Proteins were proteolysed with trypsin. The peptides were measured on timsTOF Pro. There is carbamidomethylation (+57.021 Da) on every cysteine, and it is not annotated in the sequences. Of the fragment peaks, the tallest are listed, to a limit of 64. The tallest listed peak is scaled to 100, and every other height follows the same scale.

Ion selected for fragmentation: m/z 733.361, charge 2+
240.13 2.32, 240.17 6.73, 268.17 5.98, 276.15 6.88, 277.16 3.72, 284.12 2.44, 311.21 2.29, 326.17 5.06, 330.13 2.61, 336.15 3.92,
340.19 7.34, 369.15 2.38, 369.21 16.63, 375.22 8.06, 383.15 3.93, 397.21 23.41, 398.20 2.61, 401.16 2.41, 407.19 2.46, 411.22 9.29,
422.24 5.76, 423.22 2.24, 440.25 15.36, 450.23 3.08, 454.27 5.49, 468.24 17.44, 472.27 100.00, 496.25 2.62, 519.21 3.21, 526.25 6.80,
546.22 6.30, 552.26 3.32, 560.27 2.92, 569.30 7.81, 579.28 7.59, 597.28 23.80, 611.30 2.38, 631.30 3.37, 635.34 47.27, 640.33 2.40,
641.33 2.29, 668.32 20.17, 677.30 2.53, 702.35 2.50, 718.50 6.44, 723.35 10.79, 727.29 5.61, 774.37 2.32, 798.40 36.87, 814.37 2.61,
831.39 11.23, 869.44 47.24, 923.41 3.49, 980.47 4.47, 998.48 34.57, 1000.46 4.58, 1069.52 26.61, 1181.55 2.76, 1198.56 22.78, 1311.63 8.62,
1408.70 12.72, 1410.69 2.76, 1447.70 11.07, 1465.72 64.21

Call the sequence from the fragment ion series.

Precursor m/z 733.361 at 2+ works out to 1464.707 Da neutral mass.

Here is the y series, read from the C-terminus and starting from water plus a proton (19.018):
y2 276.15: +257.13 = tentatively A + W, or E + K, or R + T, order unknown
y3 375.22: +99.07 = V
y4 472.27: +97.05 = P
y5 635.34: +163.07 = Y
y6 798.40: +163.06 = Y
y7 869.44: +71.04 = A
y8 998.48: +129.04 = E
y9 1069.52: +71.04 = A
y10 1198.56: +129.04 = E
y11 1311.63: +113.07 = L/I
y12 1408.70: +97.07 = P
Gap between the last y ion and the whole peptide (MH+): 57.01 = G

b ladder from the N-terminus, baseline proton = 1.007:
b? 268.17: +267.16 = an unassigned stretch
b? 397.21: +129.04 = E
b? 468.24: +71.03 = A
b? 597.28: +129.04 = E
b? 668.32: +71.04 = A
b? 831.39: +163.07 = Y

From these steps alone: GPLEAEAYYPV[257.13]. Leu and Ile weigh the same, so both are written L.

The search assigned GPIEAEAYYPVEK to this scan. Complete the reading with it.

257.13 = EK (calculated 257.138)
Whole peptide: calculated 1464.714 Da, measured 1464.707.

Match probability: 0.99
Peak assignments: 240.17 -> a3; 268.17 -> b3; 276.15 -> y2; 326.17 -> internal-PVE; 330.13 -> internal-EAE; 340.19 -> internal-PIE; 369.21 -> a4; 375.22 -> y3; 397.21 -> b4; 411.22 -> internal-PIEA; 440.25 -> a5; 450.23 -> b5-18; 454.27 -> y4-18; 468.24 -> b5; 472.27 -> y4; 526.25 -> y9-18^2+; 579.28 -> b6-18; 597.28 -> b6; 635.34 -> y5; 640.33 -> a7; 668.32 -> b7; 798.40 -> y6; 831.39 -> b8; 869.44 -> y7; 980.47 -> y8-18; 998.48 -> y8; 1069.52 -> y9; 1181.55 -> y10-17; 1198.56 -> y10; 1311.63 -> y11; 1408.70 -> y12; 1465.72 -> precursor